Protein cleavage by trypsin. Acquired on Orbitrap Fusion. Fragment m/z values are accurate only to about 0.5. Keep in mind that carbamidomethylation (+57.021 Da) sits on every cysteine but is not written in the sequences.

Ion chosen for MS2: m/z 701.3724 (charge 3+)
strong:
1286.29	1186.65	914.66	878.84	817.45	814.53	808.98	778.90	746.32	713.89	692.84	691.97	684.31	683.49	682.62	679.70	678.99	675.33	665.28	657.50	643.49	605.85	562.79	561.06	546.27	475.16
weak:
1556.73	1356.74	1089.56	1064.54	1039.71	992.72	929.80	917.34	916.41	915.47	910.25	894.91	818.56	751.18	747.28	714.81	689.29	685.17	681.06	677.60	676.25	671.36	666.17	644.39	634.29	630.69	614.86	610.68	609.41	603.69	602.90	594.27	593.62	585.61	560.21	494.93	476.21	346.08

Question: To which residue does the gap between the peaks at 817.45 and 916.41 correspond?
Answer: The two peaks differ by 98.96; this matches valine (V), residue mass 99.07.

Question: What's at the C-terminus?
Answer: That is lysine (K).

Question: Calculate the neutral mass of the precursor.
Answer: 2101.095 Da, where the mass equals 3 times (m/z − 1.00728).

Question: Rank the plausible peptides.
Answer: LPSLSALVEEFVAAEAEAQK
Match probability: 99%

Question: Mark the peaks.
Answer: 346.08 y(3) | 475.16 y(4) | 476.21 y(4) isotope | 546.27 y(5) | 643.49 b(12) 2+ | 675.33 y(6) | 678.99 b(13) 2+ | 746.32 y(7) | 747.28 y(7) isotope | 778.90 b(15) 2+ | 814.53 b(16) 2+ | 817.45 y(8) | 818.56 y(8) isotope | 878.84 b(17) 2+ | 914.66 b(18) 2+ | 916.41 y(9) | 1039.71 b(10) | 1186.65 b(11) | 1356.74 b(13) | 1556.73 b(15)

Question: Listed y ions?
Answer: y3, y4, y5, y6, y7, y8 and y9.